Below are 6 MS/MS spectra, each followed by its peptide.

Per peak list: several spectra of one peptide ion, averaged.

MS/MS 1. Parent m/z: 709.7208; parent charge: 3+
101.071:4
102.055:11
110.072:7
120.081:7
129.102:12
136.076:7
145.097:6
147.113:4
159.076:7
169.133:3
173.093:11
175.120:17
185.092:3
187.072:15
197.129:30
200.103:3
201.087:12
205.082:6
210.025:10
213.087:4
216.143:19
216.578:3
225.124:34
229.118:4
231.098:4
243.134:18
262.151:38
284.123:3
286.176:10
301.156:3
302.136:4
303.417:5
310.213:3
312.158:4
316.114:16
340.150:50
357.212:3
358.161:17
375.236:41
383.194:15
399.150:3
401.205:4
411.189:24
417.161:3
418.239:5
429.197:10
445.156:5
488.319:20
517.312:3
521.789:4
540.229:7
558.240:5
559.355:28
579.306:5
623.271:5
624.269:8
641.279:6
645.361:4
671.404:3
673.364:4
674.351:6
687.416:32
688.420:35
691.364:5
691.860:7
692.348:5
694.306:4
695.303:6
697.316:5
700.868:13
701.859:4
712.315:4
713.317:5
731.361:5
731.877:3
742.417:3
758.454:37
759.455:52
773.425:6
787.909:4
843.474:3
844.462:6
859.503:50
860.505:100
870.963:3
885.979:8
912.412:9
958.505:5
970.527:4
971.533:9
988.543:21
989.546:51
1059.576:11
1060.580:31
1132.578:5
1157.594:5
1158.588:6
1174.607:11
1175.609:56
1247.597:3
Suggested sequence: TAIAPVITIDGPSGAGKGTLC(cam)K, 0.90
Bonds covered: 8 of 21
Taxon: Escherichia coli
Labelled peaks: 129.102 = y1-H2O, 145.097 = a2, 147.113 = y1, 173.093 = b2, 286.176 = b3, 357.212 = b4, 731.361 = y15^2, 787.909 = y16^2, 885.979 = y18^2, 1132.578 = y12, 1247.597 = y13

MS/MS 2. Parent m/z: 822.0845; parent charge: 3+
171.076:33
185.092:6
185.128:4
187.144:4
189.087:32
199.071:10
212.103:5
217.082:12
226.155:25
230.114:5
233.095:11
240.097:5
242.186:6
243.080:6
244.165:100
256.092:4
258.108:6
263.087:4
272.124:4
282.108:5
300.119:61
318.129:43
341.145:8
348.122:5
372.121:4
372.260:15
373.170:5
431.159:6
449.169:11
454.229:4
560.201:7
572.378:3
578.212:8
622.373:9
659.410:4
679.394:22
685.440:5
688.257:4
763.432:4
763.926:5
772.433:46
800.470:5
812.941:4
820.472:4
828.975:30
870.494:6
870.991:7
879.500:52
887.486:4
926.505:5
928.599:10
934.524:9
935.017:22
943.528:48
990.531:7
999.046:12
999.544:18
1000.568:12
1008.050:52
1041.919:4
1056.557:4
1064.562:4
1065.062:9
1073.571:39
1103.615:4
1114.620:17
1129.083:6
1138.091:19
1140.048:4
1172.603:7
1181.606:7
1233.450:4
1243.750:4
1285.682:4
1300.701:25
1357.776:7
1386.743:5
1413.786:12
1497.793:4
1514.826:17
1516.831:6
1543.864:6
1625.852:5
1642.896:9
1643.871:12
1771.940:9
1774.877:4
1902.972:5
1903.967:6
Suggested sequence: TSEMEQ(deam)TLWNSIDRLSSLKPK, 0.99
Bonds covered: 14 of 20
Taxon: Escherichia coli
Labelled peaks: 171.076 = b2-H2O, 189.087 = b2, 199.071 = int SE-H2O, 217.082 = int SE, 226.155 = y2-H2O, 242.186 = int LK, 244.165 = y2, 300.119 = b3-H2O, 318.129 = b3, 348.122 = int SEM, 372.260 = y3, 431.159 = b4-H2O, 449.169 = b4, 560.201 = b5-H2O, 572.378 = y5, 578.212 = b5, 622.373 = y11^2, 659.410 = y6, 679.394 = y12^2, 763.432 = y13-H2O^2, 763.926 = y13-NH3^2, 772.433 = y13^2, 828.975 = y14^2, 870.494 = y15-H2O^2, 870.991 = y15-NH3^2, 879.500 = y15^2, 928.599 = y8, 935.017 = y16-H2O^2, 999.544 = y17-H2O^2, 1065.062 = y18-H2O^2, 1357.776 = y12, 1543.864 = y13

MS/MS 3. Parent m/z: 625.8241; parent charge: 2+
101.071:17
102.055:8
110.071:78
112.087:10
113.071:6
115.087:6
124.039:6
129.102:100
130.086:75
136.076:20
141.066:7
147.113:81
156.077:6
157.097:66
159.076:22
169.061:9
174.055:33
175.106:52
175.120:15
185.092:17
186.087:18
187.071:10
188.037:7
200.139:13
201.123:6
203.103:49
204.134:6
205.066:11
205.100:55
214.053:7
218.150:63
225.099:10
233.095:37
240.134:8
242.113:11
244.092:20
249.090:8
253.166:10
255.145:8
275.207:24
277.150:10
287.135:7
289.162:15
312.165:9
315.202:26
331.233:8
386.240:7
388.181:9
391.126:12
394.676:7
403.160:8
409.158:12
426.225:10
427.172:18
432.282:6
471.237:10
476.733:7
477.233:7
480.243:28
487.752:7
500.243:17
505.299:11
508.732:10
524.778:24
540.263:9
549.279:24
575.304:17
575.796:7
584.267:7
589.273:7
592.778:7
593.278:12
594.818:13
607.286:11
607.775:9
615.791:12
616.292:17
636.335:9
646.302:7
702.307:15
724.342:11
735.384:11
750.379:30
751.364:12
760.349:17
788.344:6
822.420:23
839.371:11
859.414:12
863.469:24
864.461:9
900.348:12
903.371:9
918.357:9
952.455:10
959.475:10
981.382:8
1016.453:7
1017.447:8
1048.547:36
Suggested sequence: TTGQLNMTEKK, 0.99
Bonds covered: 8 of 10
Labelled peaks: 101.071 = Q immonium, 102.055 = E immonium, 129.102 = y1-H2O, 130.086 = y1-NH3, 147.113 = y1, 175.106 = a2, 185.092 = b2-H2O, 203.103 = b2, 242.113 = b3-H2O, 275.207 = y2, 287.135 = int TGQ, 386.240 = y3-H2O, 388.181 = b4, 487.752 = y8-NH3^2, 505.299 = y4, 524.778 = y9^2, 575.304 = y10^2, 575.796 = y10^2 13C, 636.335 = y5, 750.379 = y6, 863.469 = y7, 864.461 = y7 13C, 1048.547 = y9

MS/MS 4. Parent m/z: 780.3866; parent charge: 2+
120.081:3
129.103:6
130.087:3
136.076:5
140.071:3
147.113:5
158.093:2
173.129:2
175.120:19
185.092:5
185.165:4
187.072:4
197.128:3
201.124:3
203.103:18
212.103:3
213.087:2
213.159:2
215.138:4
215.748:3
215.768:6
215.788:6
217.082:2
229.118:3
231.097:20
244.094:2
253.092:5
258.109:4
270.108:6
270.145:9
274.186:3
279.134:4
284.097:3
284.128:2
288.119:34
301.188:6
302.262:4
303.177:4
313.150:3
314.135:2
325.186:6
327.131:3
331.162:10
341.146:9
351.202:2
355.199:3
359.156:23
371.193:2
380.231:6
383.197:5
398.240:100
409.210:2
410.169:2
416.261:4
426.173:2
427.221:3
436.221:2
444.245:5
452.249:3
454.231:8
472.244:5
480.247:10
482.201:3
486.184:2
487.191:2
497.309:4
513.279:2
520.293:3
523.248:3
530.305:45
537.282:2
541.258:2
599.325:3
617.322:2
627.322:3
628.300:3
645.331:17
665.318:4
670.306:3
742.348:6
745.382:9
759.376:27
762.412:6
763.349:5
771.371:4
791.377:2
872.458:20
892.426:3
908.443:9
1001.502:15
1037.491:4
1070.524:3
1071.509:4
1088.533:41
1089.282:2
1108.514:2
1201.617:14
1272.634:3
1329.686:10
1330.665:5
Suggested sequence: TEGALSEINN(deam)NLQR, 0.95
Bonds covered: 12 of 13
Taxon: Escherichia coli
Labelled peaks: 158.093 = y1-NH3, 173.129 = int LS-CO, 175.120 = y1, 187.072 = int EG, 201.124 = int LS, 203.103 = a2, 213.087 = b2-H2O, 217.082 = int SE, 231.097 = b2, 258.109 = int EGA, 270.108 = b3-H2O, 288.119 = b3, 303.177 = y2, 331.162 = a4, 341.146 = b4-H2O, 359.156 = b4, 371.193 = int EGAL, 416.261 = y3, 444.245 = a5, 454.231 = b5-H2O, 472.244 = b5, 513.279 = y4-NH3, 530.305 = y4, 541.258 = b6-H2O, 628.300 = y5-NH3, 645.331 = y5, 670.306 = b7-H2O, 742.348 = y6-NH3, 759.376 = y6, 872.458 = y7, 1001.502 = y8, 1070.524 = y9-H2O, 1071.509 = y9-NH3, 1088.533 = y9, 1201.617 = y10, 1329.686 = y12

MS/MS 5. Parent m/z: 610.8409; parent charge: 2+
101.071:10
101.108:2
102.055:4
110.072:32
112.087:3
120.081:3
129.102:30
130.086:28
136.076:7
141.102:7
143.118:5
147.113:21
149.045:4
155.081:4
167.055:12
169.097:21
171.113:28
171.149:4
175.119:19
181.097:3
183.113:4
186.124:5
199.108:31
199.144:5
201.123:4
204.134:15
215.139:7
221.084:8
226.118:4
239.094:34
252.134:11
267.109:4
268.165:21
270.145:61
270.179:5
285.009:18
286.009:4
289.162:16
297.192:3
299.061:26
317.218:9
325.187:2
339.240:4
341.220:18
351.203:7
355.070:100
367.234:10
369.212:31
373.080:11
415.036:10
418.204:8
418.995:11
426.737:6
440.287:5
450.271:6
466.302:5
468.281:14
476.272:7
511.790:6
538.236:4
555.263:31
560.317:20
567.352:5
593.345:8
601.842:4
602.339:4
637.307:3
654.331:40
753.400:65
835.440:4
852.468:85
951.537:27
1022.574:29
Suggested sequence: TPAVVVVHENR, 0.99
Bonds covered: 10 of 10
Taxon: Escherichia coli
Labelled peaks: 102.055 = E immonium, 110.072 = H immonium, 112.087 = R-NH3 immonium, 141.102 = int PA-CO, 169.097 = int PA, 171.113 = a2, 171.149 = int VV-CO, 175.119 = y1, 181.097 = b2-H2O, 199.108 = b2, 199.144 = int VV, 252.134 = b3-H2O, 267.109 = int HE, 268.165 = int PAV, 270.145 = b3, 270.179 = int AVV, 289.162 = y2, 341.220 = a4, 351.203 = b4-H2O, 367.234 = int PAVV, 369.212 = b4, 418.204 = y3, 426.737 = y7^2, 440.287 = a5, 450.271 = b5-H2O, 466.302 = int PAVVV, 468.281 = b5, 476.272 = y8^2, 511.790 = y9^2, 538.236 = y4-NH3, 555.263 = y4, 560.317 = y10^2, 567.352 = b6, 601.842 = p-H2O^2, 602.339 = p-H2O^2 13C, 637.307 = y5-NH3, 654.331 = y5, 753.400 = y6, 835.440 = y7-NH3, 852.468 = y7, 951.537 = y8, 1022.574 = y9

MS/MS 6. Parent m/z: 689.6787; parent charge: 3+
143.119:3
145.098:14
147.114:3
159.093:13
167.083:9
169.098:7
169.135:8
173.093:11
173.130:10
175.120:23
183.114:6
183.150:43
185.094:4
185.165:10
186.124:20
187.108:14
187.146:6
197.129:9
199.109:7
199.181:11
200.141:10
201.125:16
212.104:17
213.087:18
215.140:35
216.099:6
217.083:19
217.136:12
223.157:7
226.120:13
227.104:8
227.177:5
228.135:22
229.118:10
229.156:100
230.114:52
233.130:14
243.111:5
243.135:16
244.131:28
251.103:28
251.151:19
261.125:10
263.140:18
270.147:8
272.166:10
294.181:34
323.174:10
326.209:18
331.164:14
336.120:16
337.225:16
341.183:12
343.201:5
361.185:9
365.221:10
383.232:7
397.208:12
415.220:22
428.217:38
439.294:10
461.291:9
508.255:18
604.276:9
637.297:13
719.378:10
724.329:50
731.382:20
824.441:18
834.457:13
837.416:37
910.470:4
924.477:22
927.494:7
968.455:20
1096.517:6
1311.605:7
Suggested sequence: TAPLLPYTNQMLSEFGER, 0.99
Bonds covered: 12 of 17
Labelled peaks: 145.098 = a2, 173.093 = b2, 175.120 = y1, 270.147 = b3, 361.185 = y3, 365.221 = b4-H2O, 383.232 = b4, 508.255 = y4, 637.297 = y5, 724.329 = y6, 837.416 = y7, 968.455 = y8, 1096.517 = y9, 1311.605 = y11

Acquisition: The sample under study is from Escherichia coli. Fragmentation type: HCD.